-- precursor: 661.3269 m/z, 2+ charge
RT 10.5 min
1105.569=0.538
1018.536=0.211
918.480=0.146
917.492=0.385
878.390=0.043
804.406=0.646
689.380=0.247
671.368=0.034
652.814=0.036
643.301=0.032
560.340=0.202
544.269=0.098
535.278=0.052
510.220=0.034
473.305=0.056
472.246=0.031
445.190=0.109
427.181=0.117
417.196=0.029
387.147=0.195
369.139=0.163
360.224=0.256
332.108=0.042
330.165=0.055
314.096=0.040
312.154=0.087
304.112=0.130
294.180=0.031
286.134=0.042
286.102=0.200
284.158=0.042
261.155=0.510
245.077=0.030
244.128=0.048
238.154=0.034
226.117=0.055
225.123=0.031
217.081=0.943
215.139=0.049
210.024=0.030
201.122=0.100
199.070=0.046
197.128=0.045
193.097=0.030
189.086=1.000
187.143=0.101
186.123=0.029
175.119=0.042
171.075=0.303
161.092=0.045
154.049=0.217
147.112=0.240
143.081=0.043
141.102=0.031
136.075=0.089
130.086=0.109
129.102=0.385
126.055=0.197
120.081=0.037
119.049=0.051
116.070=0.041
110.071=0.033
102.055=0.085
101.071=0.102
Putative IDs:
1. SESTLDESLVNK	near certain
Modified residues: none; Calculated monoisotopic mass: 1320.6409 Da; Intensity explained: 76%; Protein's organism: Dictyostelium discoideum; Precursor neutral mass: 1320.639 Da
Ions assigned: E immonium 102.055, y1-H2O 129.102, y1-NH3 130.086, y1 147.112, int TL-CO 187.143, a2 189.086, int TL-H2O 197.128, b2-H2O 199.070, int SL 201.122, int TL 215.139, b2 217.081, y2-NH3 244.128, int DE 245.077, y2 261.155, b3-H2O 286.102, b3 304.112, int TLD-H2O 312.154, int DES-H2O 314.096, int TLD 330.165, int DES 332.108, y3 360.224, b4-H2O 387.147, int STLD 417.196, int LDES 445.190, y4 473.305, y5 560.340, precursor-NH3²⁺ 652.814, y6-H2O 671.368, y6 689.380, y7 804.406, y8 917.492, y9 1018.536, y10 1105.569

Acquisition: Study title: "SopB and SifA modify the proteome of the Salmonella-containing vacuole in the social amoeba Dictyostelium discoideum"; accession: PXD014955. The study covers Dictyostelium discoideum and Salmonella enterica subsp. enterica serovar Typhimurium str. 14028S. The sample: fraction: gel slice 2. Digestion of the proteins employed trypsin. Recorded with HCD fragmentation (instrument: Q Exactive).